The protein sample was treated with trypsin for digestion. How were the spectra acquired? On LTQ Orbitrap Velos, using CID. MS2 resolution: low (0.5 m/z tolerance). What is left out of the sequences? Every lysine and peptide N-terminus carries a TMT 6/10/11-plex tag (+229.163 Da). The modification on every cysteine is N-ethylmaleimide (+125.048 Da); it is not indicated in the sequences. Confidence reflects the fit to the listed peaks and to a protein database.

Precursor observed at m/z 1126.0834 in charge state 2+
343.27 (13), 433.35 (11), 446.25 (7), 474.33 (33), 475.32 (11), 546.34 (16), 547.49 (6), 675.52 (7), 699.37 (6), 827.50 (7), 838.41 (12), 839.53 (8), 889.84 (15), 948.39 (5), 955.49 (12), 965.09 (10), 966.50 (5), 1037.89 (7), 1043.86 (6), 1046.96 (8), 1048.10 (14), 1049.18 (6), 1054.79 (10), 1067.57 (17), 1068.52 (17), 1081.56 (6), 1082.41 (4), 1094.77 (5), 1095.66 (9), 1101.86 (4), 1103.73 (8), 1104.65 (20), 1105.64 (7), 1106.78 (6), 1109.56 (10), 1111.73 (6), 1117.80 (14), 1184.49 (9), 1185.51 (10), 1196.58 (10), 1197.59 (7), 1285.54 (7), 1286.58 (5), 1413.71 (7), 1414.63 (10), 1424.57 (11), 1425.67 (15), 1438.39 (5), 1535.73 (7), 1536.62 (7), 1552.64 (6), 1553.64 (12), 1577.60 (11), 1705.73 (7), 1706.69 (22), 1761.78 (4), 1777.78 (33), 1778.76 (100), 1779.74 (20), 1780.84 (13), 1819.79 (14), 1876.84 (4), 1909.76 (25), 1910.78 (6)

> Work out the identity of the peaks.
  433.35 y2 +GK
  546.34 y3 +L
  675.52 y4 +E
  838.41 y5 +Y
  966.50 y6 +Q
  1067.57 y7 +T
  1196.58 y8 +E
  1424.57 y9 +C
  1552.64 y10 +Q
  1777.78 y12 +PQ
  889.84 y12²⁺
  343.27 b1 +L
  474.33 b2 +M
  699.37 b4 +PQ
  827.50 b5 +Q
  1184.49 b7 +CE
  1285.54 b8 +T
  1413.71 b9 +Q
  1705.73 b11 +YE
  1535.73 y10-NH3
  446.25 a2
  1117.80 parent-NH3²⁺
  475.32 b2+i
  547.49 y3+i
  839.53 y5+i
  1197.59 y8+i
  1286.58 b8+i
  1536.62 y10-NH3+i

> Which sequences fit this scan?
LMPQQCETQYELGK - 0.99

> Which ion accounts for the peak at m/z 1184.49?
The identity of the m/z 1184.49 peak is b7: the first 7 residues (LMPQQCE), charge 1+.

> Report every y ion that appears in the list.
y2, y3, y4, y5, y6, y7, y8, y9, y10 and y12.

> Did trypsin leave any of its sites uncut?
None were missed.